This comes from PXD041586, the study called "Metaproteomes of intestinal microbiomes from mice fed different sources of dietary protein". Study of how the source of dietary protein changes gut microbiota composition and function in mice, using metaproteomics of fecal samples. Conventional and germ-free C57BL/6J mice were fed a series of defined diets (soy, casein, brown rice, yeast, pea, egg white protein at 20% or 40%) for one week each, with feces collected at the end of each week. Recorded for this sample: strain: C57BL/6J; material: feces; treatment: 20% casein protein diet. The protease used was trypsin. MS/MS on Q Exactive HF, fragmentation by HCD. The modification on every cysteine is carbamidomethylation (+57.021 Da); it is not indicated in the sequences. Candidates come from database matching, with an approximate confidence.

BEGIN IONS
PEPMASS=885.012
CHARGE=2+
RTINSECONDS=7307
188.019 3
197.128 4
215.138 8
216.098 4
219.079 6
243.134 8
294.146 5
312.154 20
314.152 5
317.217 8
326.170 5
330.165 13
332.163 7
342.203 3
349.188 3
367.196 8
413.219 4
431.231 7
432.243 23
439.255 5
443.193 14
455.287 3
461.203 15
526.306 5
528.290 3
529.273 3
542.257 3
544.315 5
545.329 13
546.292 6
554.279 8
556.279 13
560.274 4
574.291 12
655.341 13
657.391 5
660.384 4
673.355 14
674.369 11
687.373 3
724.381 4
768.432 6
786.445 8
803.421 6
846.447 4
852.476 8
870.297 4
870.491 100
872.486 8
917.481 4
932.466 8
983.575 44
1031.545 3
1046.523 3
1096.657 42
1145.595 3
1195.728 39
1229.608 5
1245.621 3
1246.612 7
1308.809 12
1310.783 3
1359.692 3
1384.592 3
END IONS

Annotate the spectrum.
* 317.217 = y3
* 432.243 = y4
* 545.329 = y5
* 674.369 = y6
* 870.491 = y8
* 983.575 = y9
* 1096.657 = y10
* 1195.728 = y11
* 1308.809 = y12
* 243.134 = b2
* 330.165 = b3
* 461.203 = b4
* 574.291 = b5
* 673.355 = b6
* 786.445 = b7
* 852.476 = y8-H2O
* 312.154 = b3-H2O
* 443.193 = b4-H2O
* 556.279 = b5-H2O
* 655.341 = b6-H2O
* 768.432 = b7-H2O
* 215.138 = a2
* 546.292 = a5
* 197.128 = int. PV
* 219.079 = int. SM
* 314.152 = int. LSM-H2O
* 326.170 = int. PVE
* 332.163 = int. LSM
* 342.203 = int. VEI
* 431.231 = int. SMIV
* 439.255 = int. LPVE
* 554.279 = int. PVEIN[+0.9840]

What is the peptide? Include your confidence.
{"ELSMIVLLPVEIN[+0.9840]GLK": "99%"}

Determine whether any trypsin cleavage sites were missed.
No, none.

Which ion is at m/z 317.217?
At m/z 317.217 the ion is y3, which denotes the last 3 residues (GLK), charge 1+.

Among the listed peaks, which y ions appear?
y3, y4, y5, y6, y8, y9, y10, y11 and y12.

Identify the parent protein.
Squamous cell carcinoma antigen 2 (Scca2, Q9Z2G2, Mus musculus), residues 238 to 253 (other genes whose proteins hold it: 1).